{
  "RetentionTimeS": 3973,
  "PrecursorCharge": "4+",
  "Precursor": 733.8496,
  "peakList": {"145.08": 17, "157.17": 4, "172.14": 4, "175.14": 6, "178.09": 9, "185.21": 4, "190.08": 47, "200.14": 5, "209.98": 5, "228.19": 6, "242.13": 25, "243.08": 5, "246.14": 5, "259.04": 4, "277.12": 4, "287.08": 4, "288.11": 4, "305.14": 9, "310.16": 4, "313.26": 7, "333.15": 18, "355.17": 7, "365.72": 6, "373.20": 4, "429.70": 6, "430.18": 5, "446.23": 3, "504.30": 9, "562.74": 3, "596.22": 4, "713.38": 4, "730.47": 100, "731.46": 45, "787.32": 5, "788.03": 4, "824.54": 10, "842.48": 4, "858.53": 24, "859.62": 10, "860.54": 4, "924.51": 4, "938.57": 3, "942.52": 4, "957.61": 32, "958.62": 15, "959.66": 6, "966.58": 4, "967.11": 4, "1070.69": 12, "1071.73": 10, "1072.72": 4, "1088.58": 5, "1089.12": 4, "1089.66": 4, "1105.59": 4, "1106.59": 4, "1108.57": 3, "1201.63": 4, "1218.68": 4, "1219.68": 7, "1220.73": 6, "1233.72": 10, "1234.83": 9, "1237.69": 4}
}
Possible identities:
#1 (cam)-DC(cam)LQALEDGHDTSSIYLVKPENTNR (confidence 30%)
#2 D(cam)C(cam)LQALEDGHDTSSIYLVKPENTNR (confidence 5%)
These differ only in where the modification sits.
Measured neutral mass: 2931.369 Da
Assignments (top candidate): [(730.47, "y6"), (731.46, "y6 M+1"), (957.61, "y8"), (858.53, "y7"), (333.15, "b2"), (145.08, "a1 or y2(2+)"), (958.62, "y8 M+1"), (1070.69, "y9"), (859.62, "y7 M+1"), (1233.72, "y10"), (1234.83, "y10 M+1"), (305.14, "a2"), (504.30, "y4"), (365.72, "y6(2+)"), (175.14, "y1"), (713.38, "y6-NH3"), (157.17, "y1-H2O"), (446.23, "b3")]

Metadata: The digestion used trypsin. The experiment used HCD for fragmentation. Low-resolution MS/MS; allow 0.5 m/z on fragment masses.